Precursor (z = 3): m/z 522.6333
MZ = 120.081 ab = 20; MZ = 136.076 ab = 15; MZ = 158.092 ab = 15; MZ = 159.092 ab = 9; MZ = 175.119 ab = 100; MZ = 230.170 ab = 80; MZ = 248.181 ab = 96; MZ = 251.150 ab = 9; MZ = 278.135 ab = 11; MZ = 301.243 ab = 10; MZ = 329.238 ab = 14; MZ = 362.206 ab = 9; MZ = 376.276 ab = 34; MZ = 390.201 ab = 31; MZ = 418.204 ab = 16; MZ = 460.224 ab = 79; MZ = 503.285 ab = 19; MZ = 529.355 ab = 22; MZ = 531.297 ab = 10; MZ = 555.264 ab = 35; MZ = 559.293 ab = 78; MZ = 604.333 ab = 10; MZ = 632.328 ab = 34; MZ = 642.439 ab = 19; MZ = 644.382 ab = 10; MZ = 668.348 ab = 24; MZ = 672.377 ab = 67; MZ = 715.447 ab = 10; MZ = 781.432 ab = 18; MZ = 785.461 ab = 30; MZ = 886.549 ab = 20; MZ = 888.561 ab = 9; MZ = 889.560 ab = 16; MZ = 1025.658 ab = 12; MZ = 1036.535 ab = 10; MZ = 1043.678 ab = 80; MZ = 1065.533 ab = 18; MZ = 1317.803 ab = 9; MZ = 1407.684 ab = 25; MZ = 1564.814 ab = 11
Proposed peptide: [TMT6plex]-DDVILLLHQDR (0.50); [TMT6plex]-DDVIIILHQDR (0.50)
The I/L forms fit the peaks equally well.
Precursor neutral mass: 1564.878 Da
Annotated peaks for the leading candidate:
MZ = 120.081 ab = 20 ion = none; MZ = 136.076 ab = 15 ion = none; MZ = 158.092 ab = 15 ion = y1-NH3; MZ = 159.092 ab = 9 ion = none; MZ = 175.119 ab = 100 ion = y1; MZ = 230.170 ab = 80 ion = tag ion; MZ = 248.181 ab = 96 ion = none; MZ = 251.150 ab = 9 ion = int(LH); MZ = 278.135 ab = 11 ion = y4++; MZ = 301.243 ab = 10 ion = none; MZ = 329.238 ab = 14 ion = none; MZ = 362.206 ab = 9 ion = none; MZ = 376.276 ab = 34 ion = none; MZ = 390.201 ab = 31 ion = none; MZ = 418.204 ab = 16 ion = y3; MZ = 460.224 ab = 79 ion = b2; MZ = 503.285 ab = 19 ion = none; MZ = 529.355 ab = 22 ion = none; MZ = 531.297 ab = 10 ion = a3; MZ = 555.264 ab = 35 ion = y4; MZ = 559.293 ab = 78 ion = b3; MZ = 604.333 ab = 10 ion = none; MZ = 632.328 ab = 34 ion = none; MZ = 642.439 ab = 19 ion = none; MZ = 644.382 ab = 10 ion = a4; MZ = 668.348 ab = 24 ion = y5; MZ = 672.377 ab = 67 ion = b4; MZ = 715.447 ab = 10 ion = none; MZ = 781.432 ab = 18 ion = y6; MZ = 785.461 ab = 30 ion = b5; MZ = 886.549 ab = 20 ion = none; MZ = 888.561 ab = 9 ion = none; MZ = 889.560 ab = 16 ion = none; MZ = 1025.658 ab = 12 ion = none; MZ = 1036.535 ab = 10 ion = none; MZ = 1043.678 ab = 80 ion = none; MZ = 1065.533 ab = 18 ion = none; MZ = 1317.803 ab = 9 ion = none; MZ = 1407.684 ab = 25 ion = none; MZ = 1564.814 ab = 11 ion = none

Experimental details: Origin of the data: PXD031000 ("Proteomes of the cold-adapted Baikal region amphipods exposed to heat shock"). The sample: organism: Eulimnogammarus verrucosus; material: whole body; mixed conditions: heat shock (24.6 °C, 24 h), control 6 °C before and after exposition, pooled reference. Protease for the digest: trypsin. Spectrometer: Q Exactive. Fragment m/z values are singly charged equivalents where a charge could be assigned, and as recorded otherwise.